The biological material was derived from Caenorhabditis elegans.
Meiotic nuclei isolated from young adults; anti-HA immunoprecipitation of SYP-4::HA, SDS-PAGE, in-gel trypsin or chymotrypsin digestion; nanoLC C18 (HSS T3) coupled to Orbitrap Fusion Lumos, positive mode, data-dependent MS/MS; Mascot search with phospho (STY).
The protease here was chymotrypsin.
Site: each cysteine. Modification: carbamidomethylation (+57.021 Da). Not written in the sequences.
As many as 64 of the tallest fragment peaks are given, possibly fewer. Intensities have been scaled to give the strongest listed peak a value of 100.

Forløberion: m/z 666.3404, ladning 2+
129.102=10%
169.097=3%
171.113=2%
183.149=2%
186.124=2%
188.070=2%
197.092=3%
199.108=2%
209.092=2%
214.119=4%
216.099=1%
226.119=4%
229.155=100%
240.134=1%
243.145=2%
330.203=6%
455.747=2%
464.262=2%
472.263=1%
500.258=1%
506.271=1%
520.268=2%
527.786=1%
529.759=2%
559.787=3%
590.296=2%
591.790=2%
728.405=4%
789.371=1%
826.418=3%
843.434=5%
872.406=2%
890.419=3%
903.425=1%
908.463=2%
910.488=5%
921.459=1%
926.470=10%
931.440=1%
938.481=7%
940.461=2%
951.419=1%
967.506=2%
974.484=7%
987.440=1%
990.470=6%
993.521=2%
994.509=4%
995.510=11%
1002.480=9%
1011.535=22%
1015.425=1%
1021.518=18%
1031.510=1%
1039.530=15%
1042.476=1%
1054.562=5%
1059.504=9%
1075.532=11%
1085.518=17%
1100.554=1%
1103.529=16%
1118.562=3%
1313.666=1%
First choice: VNKM[+15.9949]DRNGATPL [almost certain, 99%]
Formula: C54H94N18O19S
Theoretical neutral mass: 1330.6663 Da
From protein: Elongation factor G, mitochondrial (gfm-1, Q9XV52)
Protein positions: 171-182
Protein's organism: Caenorhabditis elegans
Measured neutral mass: 1330.666 Da
Assignments:
internal TP-CO	171.113
a2+	186.124
b2-NH3+	197.092
internal TP	199.108
b2+	214.119
y2+	229.155
internal NK	243.145
y3+	330.203
y10-CH4SO++	527.786
y10++	559.787
b11-H2O++	591.790
y7+	728.405
y8+	843.434
y9-CH4SO+	926.470
b8+	931.440
b9-CH4SO+	938.481
a9+	974.484
y9+	990.470
b9+	1002.480
b10-CH4SO+	1039.530
y10-CH4SO+	1054.562
a10+	1075.532
b10-H2O+	1085.518
y10-H2O+	1100.554
b10+	1103.529
y10+	1118.562